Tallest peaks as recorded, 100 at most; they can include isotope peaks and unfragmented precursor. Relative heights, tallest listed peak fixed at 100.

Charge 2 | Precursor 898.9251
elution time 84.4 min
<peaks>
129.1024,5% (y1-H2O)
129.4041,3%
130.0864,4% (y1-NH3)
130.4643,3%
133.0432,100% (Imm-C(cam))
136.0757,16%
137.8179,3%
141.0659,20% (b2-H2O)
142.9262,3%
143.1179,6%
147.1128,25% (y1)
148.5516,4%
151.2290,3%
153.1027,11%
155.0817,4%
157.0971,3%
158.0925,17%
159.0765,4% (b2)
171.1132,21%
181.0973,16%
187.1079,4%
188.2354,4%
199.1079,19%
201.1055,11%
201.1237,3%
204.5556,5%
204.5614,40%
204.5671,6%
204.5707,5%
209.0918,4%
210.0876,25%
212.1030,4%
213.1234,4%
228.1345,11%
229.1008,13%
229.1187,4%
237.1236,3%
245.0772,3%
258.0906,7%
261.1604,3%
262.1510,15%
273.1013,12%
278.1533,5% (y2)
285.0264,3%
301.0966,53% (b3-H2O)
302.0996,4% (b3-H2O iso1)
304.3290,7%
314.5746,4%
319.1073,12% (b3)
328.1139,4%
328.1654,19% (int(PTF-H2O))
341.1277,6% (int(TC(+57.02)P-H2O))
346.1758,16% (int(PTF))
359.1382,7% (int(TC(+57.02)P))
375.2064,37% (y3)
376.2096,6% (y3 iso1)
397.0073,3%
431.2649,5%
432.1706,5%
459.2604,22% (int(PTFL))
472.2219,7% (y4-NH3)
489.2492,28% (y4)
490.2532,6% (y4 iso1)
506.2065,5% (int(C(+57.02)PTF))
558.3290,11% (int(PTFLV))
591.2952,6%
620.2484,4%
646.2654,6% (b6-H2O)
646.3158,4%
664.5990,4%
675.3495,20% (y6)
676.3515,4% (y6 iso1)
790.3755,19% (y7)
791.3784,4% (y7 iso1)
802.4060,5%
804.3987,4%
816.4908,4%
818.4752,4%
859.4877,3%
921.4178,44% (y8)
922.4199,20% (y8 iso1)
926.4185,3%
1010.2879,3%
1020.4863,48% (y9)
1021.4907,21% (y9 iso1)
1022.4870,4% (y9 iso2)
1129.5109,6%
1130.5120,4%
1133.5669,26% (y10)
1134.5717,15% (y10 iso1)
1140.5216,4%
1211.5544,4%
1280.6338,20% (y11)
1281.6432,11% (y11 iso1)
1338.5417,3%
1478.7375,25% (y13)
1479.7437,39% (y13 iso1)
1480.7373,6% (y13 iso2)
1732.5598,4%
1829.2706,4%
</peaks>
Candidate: GTC(+57.02)PTFLVMDSVNPMK 0.99
Elemental formula: C77H125N19O24S3 | Calculated mass: 1795.8307 Da | Error: +2.8 ppm | Cleavages seen: 12 of 15 | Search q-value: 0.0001 | Stretches of unproven order: G1-T2, P4-T5, S11-V12

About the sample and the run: Proteins were digested with trypsin. What were the spectra measured on? Q Exactive.